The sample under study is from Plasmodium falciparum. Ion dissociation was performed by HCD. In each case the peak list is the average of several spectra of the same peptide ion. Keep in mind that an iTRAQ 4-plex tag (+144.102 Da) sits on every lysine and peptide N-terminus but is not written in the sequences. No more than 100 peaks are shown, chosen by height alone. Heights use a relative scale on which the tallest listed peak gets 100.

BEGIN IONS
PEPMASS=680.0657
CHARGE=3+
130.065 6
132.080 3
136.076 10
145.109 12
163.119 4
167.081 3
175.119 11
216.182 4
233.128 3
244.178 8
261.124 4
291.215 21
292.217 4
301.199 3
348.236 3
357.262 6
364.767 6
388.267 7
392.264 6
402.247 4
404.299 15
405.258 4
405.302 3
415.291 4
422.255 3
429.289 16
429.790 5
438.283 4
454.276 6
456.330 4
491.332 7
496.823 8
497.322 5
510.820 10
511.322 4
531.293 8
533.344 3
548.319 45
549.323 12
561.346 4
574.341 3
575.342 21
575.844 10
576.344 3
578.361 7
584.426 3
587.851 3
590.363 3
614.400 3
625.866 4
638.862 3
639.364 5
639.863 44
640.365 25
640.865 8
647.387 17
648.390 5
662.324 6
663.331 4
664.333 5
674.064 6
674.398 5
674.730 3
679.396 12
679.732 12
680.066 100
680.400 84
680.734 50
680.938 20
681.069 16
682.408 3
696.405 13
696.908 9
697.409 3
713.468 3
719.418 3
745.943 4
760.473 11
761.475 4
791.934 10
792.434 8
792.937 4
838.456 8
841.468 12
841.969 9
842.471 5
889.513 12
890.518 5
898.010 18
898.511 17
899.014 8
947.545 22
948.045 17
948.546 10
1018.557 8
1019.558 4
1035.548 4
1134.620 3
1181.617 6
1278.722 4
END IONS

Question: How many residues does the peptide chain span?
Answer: 14 residues long.

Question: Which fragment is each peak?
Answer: imm(Y) at 136.076, cleaved tag at 145.109, y1 at 175.119, a1 at 216.182, int PY-CO at 233.128, b1 at 244.178, int PY at 261.124, b2 at 357.262, b4++ at 364.767, int KE at 402.247, b5++ at 429.289, b5++ isotope at 429.790, b3 at 456.330, b6++ at 510.820, b6++ isotope at 511.322, y4-NH3 at 531.293, y4 at 548.319, y4 isotope at 549.323, b7++ at 575.342, b7++ isotope at 575.844, b7++ 2nd isotope at 576.344, int IVKE at 614.400, b8++ at 639.863, b8++ isotope at 640.365, b8++ 2nd isotope at 640.865, y5 at 647.387, y5 isotope at 648.390, precursor-H2O+++ at 674.064, precursor-H2O+++ isotope at 674.398, precursor-H2O+++ 2nd isotope at 674.730, precursor+++ at 680.066, precursor+++ isotope at 680.400, precursor+++ 2nd isotope at 680.734, precursor+++ 3rd isotope at 681.069, b9++ at 696.405, b9++ isotope at 696.908, b9++ 2nd isotope at 697.409, b10++ at 745.943, y6 at 760.473, y6 isotope at 761.475, y11++ at 791.934, y11++ isotope at 792.434, y11++ 2nd isotope at 792.937, y12++ at 841.468, y12++ isotope at 841.969, y12++ 2nd isotope at 842.471, y7 at 889.513, y7 isotope at 890.518, y13++ at 898.010, y13++ isotope at 898.511, y13++ 2nd isotope at 899.014, y8 at 1018.557, y8 isotope at 1019.558, y9 at 1181.617, b8 at 1278.722

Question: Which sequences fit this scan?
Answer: VIVKEYEEIVPYLR
P(correct): 99%
Other possibilities: nothing close